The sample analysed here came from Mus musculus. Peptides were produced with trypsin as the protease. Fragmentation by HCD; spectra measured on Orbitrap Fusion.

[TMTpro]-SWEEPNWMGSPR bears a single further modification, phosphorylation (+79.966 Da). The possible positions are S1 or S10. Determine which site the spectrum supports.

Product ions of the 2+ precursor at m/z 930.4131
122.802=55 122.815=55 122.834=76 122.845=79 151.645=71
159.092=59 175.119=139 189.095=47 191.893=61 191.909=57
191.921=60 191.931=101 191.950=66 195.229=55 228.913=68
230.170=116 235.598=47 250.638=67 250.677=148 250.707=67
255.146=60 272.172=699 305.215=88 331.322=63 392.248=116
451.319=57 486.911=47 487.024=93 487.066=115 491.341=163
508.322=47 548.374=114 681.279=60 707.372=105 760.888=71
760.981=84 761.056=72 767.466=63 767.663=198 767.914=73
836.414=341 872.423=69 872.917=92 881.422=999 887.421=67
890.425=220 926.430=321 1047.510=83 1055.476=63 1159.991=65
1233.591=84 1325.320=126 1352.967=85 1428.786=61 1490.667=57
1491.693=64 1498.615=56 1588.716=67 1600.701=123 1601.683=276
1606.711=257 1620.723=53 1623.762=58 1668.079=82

With the modification at S10, the peptide reads [TMTpro]-SWEEPNWMGS[Phospho]PR. Ion(s) b1 at 392.248, b3 at 707.372 and b4 at 836.414: match for S10, no match for S1.

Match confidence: 0.99
Identified fragments:
y1 175.119
y2 272.172
b1 392.248
b3 707.372
b4 836.414
b6 1047.510
b7 1233.591
y2-NH3 255.146
y8-H3PO4 926.430
y9-H3PO4 1055.476
b10-H3PO4 1490.667
prec-H3PO4^2 881.422
imm. W 159.092
cleaved tag 305.215